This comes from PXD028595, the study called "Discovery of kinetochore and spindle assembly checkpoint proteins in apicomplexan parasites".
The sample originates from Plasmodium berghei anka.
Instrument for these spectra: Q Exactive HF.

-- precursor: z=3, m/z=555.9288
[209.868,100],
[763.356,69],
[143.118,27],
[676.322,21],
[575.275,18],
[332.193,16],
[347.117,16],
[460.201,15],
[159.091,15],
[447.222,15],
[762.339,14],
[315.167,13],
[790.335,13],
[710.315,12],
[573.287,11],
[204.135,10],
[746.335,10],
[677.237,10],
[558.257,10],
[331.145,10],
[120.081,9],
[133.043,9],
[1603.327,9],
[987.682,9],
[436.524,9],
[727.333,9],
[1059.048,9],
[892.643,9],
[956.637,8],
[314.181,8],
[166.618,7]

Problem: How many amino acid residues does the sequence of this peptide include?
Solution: Residue count: 14.

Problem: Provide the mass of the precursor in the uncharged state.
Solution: 1664.765 Da, calculated as (m/z − 1.00728) × 3.

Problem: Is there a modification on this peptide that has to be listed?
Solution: Yes, report carbamidomethylation on C2 and carbamidomethylation on C5.

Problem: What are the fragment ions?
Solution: 204.135 = y2 +GK | 332.193 = y3 +Q | 447.222 = y4 +D | 575.275 = y5 +Q | 676.322 = y6 +T | 763.356 = y7 +S | 347.117 = b2 +WC[Carbamidomethyl] | 460.201 = b3 +I | 573.287 = b4 +L | 790.335 = b6 +C[Carbamidomethyl]G | 314.181 = y3-H2O | 315.167 = y3-NH3 | 558.257 = y5-NH3 | 746.335 = y7-NH3 | 762.339 = a6 | 331.145 = int(LC[Carbamidomethyl]G) | 133.043 = imm C(cam) | 159.091 = imm W

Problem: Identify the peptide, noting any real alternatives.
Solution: WC[Carbamidomethyl]ILC[Carbamidomethyl]GISTQDQGK
Match confidence: 99%